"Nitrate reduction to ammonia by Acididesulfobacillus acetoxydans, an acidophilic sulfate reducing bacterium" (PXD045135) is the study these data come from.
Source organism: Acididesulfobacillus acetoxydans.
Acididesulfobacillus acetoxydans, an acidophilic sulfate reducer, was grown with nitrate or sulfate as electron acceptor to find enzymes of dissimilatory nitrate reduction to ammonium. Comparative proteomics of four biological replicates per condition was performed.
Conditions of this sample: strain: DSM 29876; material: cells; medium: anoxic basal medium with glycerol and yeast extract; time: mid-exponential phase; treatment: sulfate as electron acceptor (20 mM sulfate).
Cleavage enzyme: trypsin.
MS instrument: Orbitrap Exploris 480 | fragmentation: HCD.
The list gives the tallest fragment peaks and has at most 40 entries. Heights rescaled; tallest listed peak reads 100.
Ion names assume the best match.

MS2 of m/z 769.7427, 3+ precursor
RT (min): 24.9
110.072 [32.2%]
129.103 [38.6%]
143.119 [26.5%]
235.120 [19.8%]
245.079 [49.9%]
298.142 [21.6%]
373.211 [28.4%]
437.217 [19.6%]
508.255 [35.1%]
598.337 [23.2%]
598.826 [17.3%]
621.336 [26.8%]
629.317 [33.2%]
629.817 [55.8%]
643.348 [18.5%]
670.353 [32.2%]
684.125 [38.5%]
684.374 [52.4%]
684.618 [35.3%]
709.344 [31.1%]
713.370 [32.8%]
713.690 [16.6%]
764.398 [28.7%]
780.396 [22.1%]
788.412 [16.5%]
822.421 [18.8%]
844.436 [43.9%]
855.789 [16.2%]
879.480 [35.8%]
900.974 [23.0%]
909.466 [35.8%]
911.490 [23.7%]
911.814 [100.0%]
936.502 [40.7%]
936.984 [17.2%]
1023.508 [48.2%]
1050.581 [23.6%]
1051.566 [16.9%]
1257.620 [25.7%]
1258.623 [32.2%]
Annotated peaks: {"y6": 709.344, "y8": 909.466, "y9": 1023.508, "y11": 1257.620, "y11++": 629.317, "b4": 437.217, "b5": 508.255, "b6": 621.336, "b10": 1050.581, "a2": 143.119, "imm H": 110.072, "y11 M+1": 1258.623}
Proposed sequence: AVEHAIKGMLPHNSLGAQMFR
Probability: 90%
PTMs: none
Elemental formula: C101H163N31O27S2
Theoretical neutral mass: 2306.1776 Da
Mass error: +12.4 ppm
Share of listed intensity explained: 29%
Backbone bonds with an ion: 7 of 20
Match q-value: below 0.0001
From protein: Large ribosomal subunit protein uL13 (rplM, A0A8S0XVB5)
Taxon: Acididesulfobacillus acetoxydans
Precursor neutral mass: 2306.206 Da